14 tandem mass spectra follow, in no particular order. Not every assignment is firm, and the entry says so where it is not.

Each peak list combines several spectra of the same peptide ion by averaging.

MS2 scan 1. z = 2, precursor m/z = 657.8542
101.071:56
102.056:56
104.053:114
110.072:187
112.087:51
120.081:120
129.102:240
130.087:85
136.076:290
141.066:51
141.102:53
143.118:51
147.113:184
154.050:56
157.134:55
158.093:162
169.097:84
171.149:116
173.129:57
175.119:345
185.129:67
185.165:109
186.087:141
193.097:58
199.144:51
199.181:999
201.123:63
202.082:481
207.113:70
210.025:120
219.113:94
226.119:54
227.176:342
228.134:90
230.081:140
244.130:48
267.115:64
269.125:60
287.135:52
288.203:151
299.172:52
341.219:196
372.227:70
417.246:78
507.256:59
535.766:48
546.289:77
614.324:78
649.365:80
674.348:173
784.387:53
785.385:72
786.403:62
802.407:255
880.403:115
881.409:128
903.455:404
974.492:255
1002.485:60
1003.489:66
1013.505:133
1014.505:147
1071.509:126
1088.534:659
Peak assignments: 199.18 a2 | 1088.53 y9 | 903.46 y7 | 175.12 y1 | 227.18 b2 | 802.41 y6 | 974.49 y8 | 341.22 b3 | 674.35 y5 | 158.09 y1-NH3 | 288.20 y2 | 186.09 internal-NA | 1071.51 y9-NH3 | 228.13 internal-IN | 417.25 y3 | 546.29 y4 | 785.39 y6-NH3 | 269.13 internal-NAT-H2O | 101.07 Imm-Q | 102.06 Imm-E | 299.17 internal-INA | 287.14 internal-NAT | 112.09 Imm-R-NH3 | 535.77 y9-H2O²⁺
Top hit: LINATQQEELR (high, 99%)
Modified residues: none
Molecular formula: C55H95N17O20
Calculated mass: 1313.6939 Da
Intensity explained: 54%
Species: Escherichia coli

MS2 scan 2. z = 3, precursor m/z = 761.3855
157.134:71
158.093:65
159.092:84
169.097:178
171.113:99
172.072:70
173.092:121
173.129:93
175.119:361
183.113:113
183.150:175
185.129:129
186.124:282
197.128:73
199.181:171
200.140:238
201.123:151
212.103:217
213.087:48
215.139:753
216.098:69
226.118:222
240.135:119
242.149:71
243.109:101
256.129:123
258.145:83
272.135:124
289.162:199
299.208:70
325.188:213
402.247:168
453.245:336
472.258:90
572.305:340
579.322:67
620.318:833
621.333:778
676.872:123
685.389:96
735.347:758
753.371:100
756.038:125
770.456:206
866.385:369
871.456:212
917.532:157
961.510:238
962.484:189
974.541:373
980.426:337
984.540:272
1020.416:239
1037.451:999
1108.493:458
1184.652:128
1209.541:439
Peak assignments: 1037.45 y9 | 620.32 y5 | 735.35 y6 | 1108.49 y10 | 1209.54 y11 | 974.54 b9 | 866.39 y7 | 175.12 y1 | 980.43 y8 | 186.12 internal-GK | 1020.42 y9-NH3 | 212.10 internal-PN | 325.19 internal-PNL | 770.46 b7 | 289.16 y2 | 402.25 y3 | 917.53 b8 | 201.12 internal-VT | 272.14 y2-NH3 | 173.09 internal-TA | 240.14 internal-GVT-H2O | 183.11 internal-VT-H2O | 243.11 internal-AGN | 171.11 b2 | 173.13 internal-VT-CO | 472.26 internal-PNLF | 258.15 internal-GVT | 172.07 internal-GN | 299.21 b3 | 579.32 b11-NH3²⁺ | 158.09 y1-NH3
Top hit: LGKPNLFFGVTAGNMDSMINR (high, 99%)
Modified residues: none
Molecular formula: C100H160N28O29S2
Calculated mass: 2281.1347 Da
Intensity explained: 60%
Species: Escherichia coli

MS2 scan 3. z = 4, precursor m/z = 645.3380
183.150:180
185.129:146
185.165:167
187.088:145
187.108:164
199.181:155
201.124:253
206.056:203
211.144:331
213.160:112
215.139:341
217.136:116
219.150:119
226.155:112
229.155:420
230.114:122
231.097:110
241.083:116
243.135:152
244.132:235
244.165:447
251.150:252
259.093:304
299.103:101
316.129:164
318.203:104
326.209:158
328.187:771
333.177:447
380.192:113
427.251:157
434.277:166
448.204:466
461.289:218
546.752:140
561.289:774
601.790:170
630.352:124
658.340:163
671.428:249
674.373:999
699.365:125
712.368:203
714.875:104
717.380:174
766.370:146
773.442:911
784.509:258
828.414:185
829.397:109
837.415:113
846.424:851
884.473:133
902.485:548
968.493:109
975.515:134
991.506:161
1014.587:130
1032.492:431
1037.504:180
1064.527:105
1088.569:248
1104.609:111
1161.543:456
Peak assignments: 244.17 y2 | 215.14 a2 | 712.37 y6 | 1037.50 y9 | 601.79 b11²⁺ | 658.34 b12²⁺ | 243.14 b2 | 766.37 b7 | 975.52 b18-H2O²⁺ | 837.42 b8 | 380.19 b3 | 226.16 y2-H2O | 714.88 b13²⁺
Top hit: LEHTGLDAHLDLLLSTHTFGYPK (fairly high, 90%)
Modified residues: none
Molecular formula: C118H180N30O35
Calculated mass: 2577.3227 Da
Intensity explained: 15%
Species: Escherichia coli

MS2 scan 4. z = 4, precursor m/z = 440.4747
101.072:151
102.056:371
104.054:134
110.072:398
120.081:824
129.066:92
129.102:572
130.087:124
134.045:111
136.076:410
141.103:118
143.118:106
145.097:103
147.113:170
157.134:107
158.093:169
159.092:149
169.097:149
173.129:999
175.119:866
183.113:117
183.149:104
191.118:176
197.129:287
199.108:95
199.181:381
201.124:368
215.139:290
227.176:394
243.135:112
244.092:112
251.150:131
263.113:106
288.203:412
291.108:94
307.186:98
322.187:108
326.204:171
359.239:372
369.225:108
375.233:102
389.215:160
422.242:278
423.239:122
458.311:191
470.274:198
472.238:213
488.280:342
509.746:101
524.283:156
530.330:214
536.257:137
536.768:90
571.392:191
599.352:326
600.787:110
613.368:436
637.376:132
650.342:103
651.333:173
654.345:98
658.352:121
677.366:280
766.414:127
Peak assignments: 175.12 y1 | 288.20 y2 | 359.24 y3 | 102.06 Imm-E | 488.28 y4 | 472.24 b4 | 470.27 y4-H2O | 158.09 y1-NH3 | 101.07 Imm-Q | 159.09 Imm-W | 536.26 b8²⁺ | 600.79 b9²⁺ | 536.77 b8²⁺ 13C
Top hit: KLDDEWRQEAEALR (high, 99%)
Modified residues: none
Molecular formula: C75H119N23O26
Calculated mass: 1757.8697 Da
Intensity explained: 25%
Species: Escherichia coli

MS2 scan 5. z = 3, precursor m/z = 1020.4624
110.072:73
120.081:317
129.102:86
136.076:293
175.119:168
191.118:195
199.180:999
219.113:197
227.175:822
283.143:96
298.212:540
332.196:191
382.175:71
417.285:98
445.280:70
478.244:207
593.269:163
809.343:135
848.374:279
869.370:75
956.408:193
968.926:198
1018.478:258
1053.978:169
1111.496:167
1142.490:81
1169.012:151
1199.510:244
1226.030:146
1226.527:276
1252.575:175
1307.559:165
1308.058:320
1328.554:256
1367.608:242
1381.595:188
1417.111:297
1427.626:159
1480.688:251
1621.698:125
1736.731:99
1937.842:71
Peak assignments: 199.18 a2 | 227.18 b2 | 298.21 b3 | 1308.06 y23²⁺ | 120.08 Imm-F | 1417.11 y25²⁺ | 136.08 Imm-Y | 1226.53 y22²⁺ | 1328.55 y11 | 1199.51 y10 | 478.24 y4 | 968.93 y17²⁺ | 219.11 internal-AF | 191.12 internal-AF-CO | 956.41 y8 | 332.20 internal-IAF | 1381.60 y24²⁺ | 1053.98 y19²⁺ | 175.12 y1 | 1111.50 y20²⁺ | 593.27 y5 | 1427.63 y12 | 1169.01 y21²⁺ | 809.34 y7 | 1621.70 y14 | 1736.73 y15 | 417.29 a4 | 1142.49 y9 | 110.07 Imm-H | 382.18 internal-AFY | 445.28 b4
Top hit: LIAFYDDN[Deamidated]GISIDGHVEGWFTDDTAMR (high, 99%)
Modified residues: deamidation on N8
Molecular formula: C136H195N33O46S
Calculated mass: 3058.3655 Da
Intensity explained: 80%
Species: Escherichia coli

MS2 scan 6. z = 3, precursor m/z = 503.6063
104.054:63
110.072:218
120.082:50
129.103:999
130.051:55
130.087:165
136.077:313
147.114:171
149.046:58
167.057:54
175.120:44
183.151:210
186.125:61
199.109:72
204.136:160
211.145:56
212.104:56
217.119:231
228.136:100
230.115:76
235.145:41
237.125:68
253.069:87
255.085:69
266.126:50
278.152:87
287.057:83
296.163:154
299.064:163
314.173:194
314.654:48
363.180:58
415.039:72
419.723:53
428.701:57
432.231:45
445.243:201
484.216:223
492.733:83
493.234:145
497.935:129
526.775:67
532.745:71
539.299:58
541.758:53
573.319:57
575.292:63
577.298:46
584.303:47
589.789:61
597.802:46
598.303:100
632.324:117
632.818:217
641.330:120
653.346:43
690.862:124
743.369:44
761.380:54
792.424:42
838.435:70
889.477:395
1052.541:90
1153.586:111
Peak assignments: 129.10 y1-H2O | 889.48 y8 | 136.08 Imm-Y | 632.82 y11-NH3²⁺ | 445.24 y8²⁺ | 147.11 y1 | 130.09 y1-NH3 | 204.14 y2 | 497.94 precursor-NH3³⁺ | 690.86 y12²⁺ | 641.33 y11²⁺ | 632.32 y11-H2O²⁺ | 1153.59 y10 | 1052.54 y9 | 526.78 y9²⁺ | 104.05 Imm-M | 186.13 y2-H2O | 539.30 b9²⁺ | 211.15 b2-NH3 | 120.08 Imm-F | 577.30 y10²⁺ | 432.23 y4 | 653.35 b11²⁺ | 792.42 y7
Top hit: KVQTYPGRFPMGK (high, 99%)
Modified residues: none
Molecular formula: C69H109N19O17S
Calculated mass: 1507.7970 Da
Intensity explained: 52%
Species: Escherichia coli

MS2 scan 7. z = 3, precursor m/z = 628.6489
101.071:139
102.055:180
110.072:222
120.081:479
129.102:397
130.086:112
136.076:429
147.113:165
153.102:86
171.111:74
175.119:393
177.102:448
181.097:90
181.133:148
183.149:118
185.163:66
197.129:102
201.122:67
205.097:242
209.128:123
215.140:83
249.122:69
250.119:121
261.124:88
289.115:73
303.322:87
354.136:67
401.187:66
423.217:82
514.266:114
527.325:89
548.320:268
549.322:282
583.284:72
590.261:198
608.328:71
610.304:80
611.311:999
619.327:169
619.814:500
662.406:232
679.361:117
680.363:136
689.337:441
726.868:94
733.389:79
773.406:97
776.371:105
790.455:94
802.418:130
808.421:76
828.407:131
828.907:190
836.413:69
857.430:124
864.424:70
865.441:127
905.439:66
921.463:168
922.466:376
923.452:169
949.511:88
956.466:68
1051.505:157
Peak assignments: 120.08 Imm-F | 136.08 Imm-Y | 175.12 y1 | 662.41 y6 | 828.91 y14²⁺ | 102.06 Imm-E | 101.07 Imm-Q | 773.41 y7-NH3 | 790.46 y7 | 527.33 b5
Top hit: KVVAEYC[Carbamidomethyl]DEQGGFIIR (fairly high, 90%)
Modified residues: carbamidomethylation on C7
Molecular formula: C83H130N22O26S
Calculated mass: 1882.9247 Da
Intensity explained: 21%
Species: Escherichia coli

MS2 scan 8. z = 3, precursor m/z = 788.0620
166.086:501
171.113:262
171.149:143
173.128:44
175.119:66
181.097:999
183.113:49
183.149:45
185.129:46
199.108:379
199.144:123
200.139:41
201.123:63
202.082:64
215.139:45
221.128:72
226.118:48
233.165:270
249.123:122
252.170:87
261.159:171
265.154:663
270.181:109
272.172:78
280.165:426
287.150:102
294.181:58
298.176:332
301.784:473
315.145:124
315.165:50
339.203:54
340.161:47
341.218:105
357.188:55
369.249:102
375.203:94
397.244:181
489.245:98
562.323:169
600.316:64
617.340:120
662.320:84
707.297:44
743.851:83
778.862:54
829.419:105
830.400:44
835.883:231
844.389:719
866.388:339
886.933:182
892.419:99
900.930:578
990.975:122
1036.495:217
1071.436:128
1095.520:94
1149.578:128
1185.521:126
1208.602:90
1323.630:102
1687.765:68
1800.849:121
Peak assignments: 181.10 internal-PT-H2O | 844.39 b14²⁺ | 265.15 y2 | 900.93 b15²⁺ | 166.09 y1 | 280.17 internal-PTV-H2O | 199.11 internal-PT | 298.18 internal-PTV | 233.17 a2 | 171.11 internal-PT-CO | 835.88 b14-NH3²⁺ | 397.24 internal-PTVV | 261.16 b2 | 562.32 y5 | 171.15 internal-VV-CO | 199.14 internal-VV | 990.98 b17-H2O²⁺ | 1800.85 b15 | 617.34 b5 | 829.42 b7 | 1323.63 b11 | 892.42 b15-NH3²⁺ | 489.25 b4 | 375.20 b3 | 1095.52 b9 | 1208.60 b10 | 662.32 b11²⁺ | 743.85 b12²⁺ | 1687.77 b14 | 202.08 internal-SN | 600.32 b5-NH3 | 201.12 internal-TV | 357.19 b3-H2O | 315.17 internal-SNI | 183.11 internal-TV-H2O | 707.30 internal-PDEHLD | 173.13 internal-TV-CO
Top hit: LFNNKPDEHLDYSNIPTVVF (high, 99%)
Modified residues: none
Molecular formula: C109H160N26O33
Calculated mass: 2361.1641 Da
Intensity explained: 72%
Species: Escherichia coli

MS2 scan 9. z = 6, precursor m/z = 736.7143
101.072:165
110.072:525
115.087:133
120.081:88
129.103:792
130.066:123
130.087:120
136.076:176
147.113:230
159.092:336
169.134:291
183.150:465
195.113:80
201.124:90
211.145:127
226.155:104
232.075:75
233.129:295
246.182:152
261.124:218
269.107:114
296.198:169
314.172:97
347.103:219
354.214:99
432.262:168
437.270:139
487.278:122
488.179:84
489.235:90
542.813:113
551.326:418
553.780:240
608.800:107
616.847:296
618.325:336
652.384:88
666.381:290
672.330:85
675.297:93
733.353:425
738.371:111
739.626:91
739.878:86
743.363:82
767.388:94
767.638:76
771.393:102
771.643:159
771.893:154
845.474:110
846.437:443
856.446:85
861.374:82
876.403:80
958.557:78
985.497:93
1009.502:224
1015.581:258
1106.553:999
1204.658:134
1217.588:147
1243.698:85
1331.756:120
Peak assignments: 1106.55 y9 | 129.10 y1-H2O | 110.07 Imm-H | 183.15 internal-PI-CO | 846.44 y7 | 733.35 y6 | 551.33 b10²⁺ | 159.09 Imm-W | 618.33 y5 | 616.85 b11²⁺ | 233.13 internal-PY-CO | 666.38 b12²⁺ | 553.78 y9²⁺ | 147.11 y1 | 1009.50 y8 | 261.12 internal-PY | 136.08 Imm-Y | 296.20 internal-PVV | 432.26 y3 | 101.07 Imm-Q | 771.89 y13-H2O²⁺ 13C | 246.18 y2 | 1217.59 y10-NH3 | 437.27 b8²⁺ | 211.15 internal-PI | 130.09 y1-NH3 | 1331.76 b12 | 542.81 b10-NH3²⁺ | 608.80 y10-H2O²⁺ | 226.16 b2 | 771.39 y13-H2O²⁺ | 354.21 internal-PQK | 675.30 internal-PYIDGE | 201.12 internal-TV | 489.24 internal-PYID | 120.08 Imm-F | 488.18 internal-DGEW
Top hit: KPVVLQAHLDMVPQKNNDTVHDFTKDPIQPYIDGEWVK (fairly high, 90%)
Modified residues: none
Molecular formula: C200H308N52O59S
Calculated mass: 4414.2420 Da
Intensity explained: 74%
Species: Escherichia coli

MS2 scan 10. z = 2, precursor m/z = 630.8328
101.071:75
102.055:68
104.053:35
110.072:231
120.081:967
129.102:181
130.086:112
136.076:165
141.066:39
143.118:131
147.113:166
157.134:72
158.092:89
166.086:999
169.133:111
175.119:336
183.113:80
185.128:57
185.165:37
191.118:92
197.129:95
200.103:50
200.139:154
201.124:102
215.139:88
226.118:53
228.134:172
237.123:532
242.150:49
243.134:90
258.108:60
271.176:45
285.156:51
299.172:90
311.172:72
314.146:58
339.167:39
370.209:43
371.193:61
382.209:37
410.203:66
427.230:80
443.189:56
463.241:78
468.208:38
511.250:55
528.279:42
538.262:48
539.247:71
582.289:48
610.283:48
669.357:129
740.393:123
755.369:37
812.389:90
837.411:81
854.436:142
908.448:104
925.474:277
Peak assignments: 166.09 y1 | 120.08 Imm-F | 237.12 y2 | 925.47 b10 | 228.13 b3 | 200.14 a3 | 854.44 b9 | 143.12 a2 | 669.36 b7 | 740.39 b8 | 908.45 b10-NH3 | 243.13 internal-EI | 299.17 b4 | 215.14 internal-EI-CO | 837.41 b9-NH3 | 427.23 b5 | 101.07 Imm-Q | 157.13 internal-IA-CO | 539.25 b6-NH3 | 102.06 Imm-E | 410.20 b5-NH3 | 371.19 internal-QEI | 258.11 internal-QE | 314.15 internal-GGAQ | 185.13 internal-IA | 285.16 internal-NAV | 200.10 internal-AQ | 242.15 internal-AVA | 538.26 b6-H2O | 271.18 a4 | 370.21 internal-IANA
Top hit: LGGAQEIANAVAF (high, 99%)
Modified residues: none
Molecular formula: C56H89N15O18
Calculated mass: 1259.6510 Da
Intensity explained: 66%
Species: Escherichia coli

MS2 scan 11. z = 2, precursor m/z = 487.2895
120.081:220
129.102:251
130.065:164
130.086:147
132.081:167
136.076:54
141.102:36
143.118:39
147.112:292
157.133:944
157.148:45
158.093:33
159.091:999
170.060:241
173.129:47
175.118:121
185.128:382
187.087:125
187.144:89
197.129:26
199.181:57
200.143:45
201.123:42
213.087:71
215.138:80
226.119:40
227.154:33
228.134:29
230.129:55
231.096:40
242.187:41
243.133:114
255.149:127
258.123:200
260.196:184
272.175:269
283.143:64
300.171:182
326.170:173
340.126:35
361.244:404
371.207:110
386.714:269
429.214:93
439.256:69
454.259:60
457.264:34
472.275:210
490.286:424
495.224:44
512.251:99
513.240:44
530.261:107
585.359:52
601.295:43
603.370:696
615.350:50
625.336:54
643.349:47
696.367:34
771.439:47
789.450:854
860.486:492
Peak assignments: 159.09 Imm-W | 157.13 a2 | 789.45 y6 | 603.37 y5 | 860.49 y7 | 490.29 y4 | 361.24 y3 | 185.13 b2 | 147.11 y1 | 386.71 y6-NH3²⁺ | 272.18 internal-WL-CO | 129.10 y1-H2O | 472.28 y4-H2O | 258.12 internal-AW | 260.20 y2 | 300.17 internal-WL | 130.09 y1-NH3 | 243.13 internal-LE | 371.21 b3 | 530.26 internal-WLET | 429.21 internal-WLE | 187.14 internal-TL-CO | 215.14 internal-TL | 213.09 internal-ET-H2O | 230.13 internal-AW-CO | 585.36 y5-H2O | 771.44 y6-H2O | 242.19 y2-H2O | 231.10 internal-ET | 457.26 internal-LETL | 696.37 b6-H2O | 197.13 internal-TL-H2O
Top hit: LAWLETLK (high, 99%)
Modified residues: none
Molecular formula: C47H76N10O12
Calculated mass: 972.5644 Da
Intensity explained: 77%
Species: Escherichia coli

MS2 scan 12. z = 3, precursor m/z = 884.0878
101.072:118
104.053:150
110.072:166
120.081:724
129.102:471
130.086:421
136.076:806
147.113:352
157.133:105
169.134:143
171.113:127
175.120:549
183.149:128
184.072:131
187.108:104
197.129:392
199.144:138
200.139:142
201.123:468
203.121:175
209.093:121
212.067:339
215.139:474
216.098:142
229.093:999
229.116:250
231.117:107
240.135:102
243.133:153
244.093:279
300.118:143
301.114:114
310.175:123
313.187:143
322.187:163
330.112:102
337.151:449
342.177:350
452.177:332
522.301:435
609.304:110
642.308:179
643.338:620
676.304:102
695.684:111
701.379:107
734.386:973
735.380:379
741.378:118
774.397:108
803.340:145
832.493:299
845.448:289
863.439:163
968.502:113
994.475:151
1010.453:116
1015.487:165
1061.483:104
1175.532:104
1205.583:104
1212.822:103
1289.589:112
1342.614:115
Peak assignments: 734.39 y6 | 120.08 Imm-F | 175.12 y1 | 215.14 a2 | 522.30 y4 | 735.38 y6 13C | 642.31 b6 | 863.44 y7 | 322.19 y2 | 243.13 b2 | 994.48 y8 | 104.05 Imm-M | 300.12 internal-PDS | 741.38 b7 | 101.07 Imm-Q | 301.11 internal-DGQ | 968.50 b9
Top hit: LEDGQVVVQVVM[Oxidation]NNDMEPDSIFR (medium, 75%); else LEDGQVVVQVVMNNDM[Oxidation]EPDSIFR (very low, 15%)
Positional isomers that this scan does not fully resolve.
Species: Escherichia coli

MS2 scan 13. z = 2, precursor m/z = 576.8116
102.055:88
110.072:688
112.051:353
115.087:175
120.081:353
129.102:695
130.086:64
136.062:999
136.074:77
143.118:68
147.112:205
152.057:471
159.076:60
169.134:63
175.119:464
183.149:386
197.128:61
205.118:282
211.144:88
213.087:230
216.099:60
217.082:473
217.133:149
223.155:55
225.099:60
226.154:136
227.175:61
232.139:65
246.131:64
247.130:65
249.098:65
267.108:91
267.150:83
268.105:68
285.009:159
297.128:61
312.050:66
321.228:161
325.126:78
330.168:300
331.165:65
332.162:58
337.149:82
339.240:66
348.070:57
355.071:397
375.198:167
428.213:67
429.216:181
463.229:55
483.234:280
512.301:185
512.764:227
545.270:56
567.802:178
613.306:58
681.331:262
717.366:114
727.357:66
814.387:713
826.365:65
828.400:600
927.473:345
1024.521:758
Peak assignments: 1024.52 y9 | 814.39 y7 | 175.12 y1 | 120.08 Imm-F | 927.47 y8 | 512.76 y9²⁺ | 567.80 precursor-H2O²⁺ | 321.23 b3-H2O | 226.15 b2 | 136.07 Imm-Y | 727.36 y6 | 339.24 b3 | 613.31 y5
Top hit: KPISNGAFYR (high, 99%)
Modified residues: none
Molecular formula: C53H81N15O14
Calculated mass: 1151.6087 Da
Intensity explained: 27%
Species: Escherichia coli

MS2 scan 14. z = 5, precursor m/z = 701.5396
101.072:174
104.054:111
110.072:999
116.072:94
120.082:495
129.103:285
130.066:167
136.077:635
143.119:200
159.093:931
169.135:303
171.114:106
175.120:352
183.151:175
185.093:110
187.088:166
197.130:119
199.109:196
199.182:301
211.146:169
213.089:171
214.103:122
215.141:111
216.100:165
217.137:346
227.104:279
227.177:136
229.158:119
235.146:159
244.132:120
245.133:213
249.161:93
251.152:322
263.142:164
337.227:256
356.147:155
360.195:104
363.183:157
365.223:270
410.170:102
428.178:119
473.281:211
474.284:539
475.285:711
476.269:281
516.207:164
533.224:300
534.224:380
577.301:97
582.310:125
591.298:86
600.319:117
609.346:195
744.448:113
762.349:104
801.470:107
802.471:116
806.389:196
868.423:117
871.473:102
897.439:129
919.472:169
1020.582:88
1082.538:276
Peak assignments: 110.07 Imm-H | 159.09 Imm-W | 136.08 Imm-Y | 120.08 Imm-F | 175.12 y1 | 251.15 b2 | 476.27 y4 | 1082.54 y9 | 806.39 y7 | 101.07 Imm-Q | 919.47 y8 | 363.18 y3 | 356.15 internal-PEE | 582.31 b5-H2O | 600.32 b5 | 104.05 Imm-M | 591.30 y5
Top hit: LHTTFWPEEYPEIRDAADHIYLSQDLGMR (fairly high, 90%)
Modified residues: none
Molecular formula: C158H231N41O48S
Calculated mass: 3502.6616 Da
Intensity explained: 39%
Species: Escherichia coli

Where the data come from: Sample organism: Escherichia coli. Fragmentation type: HCD.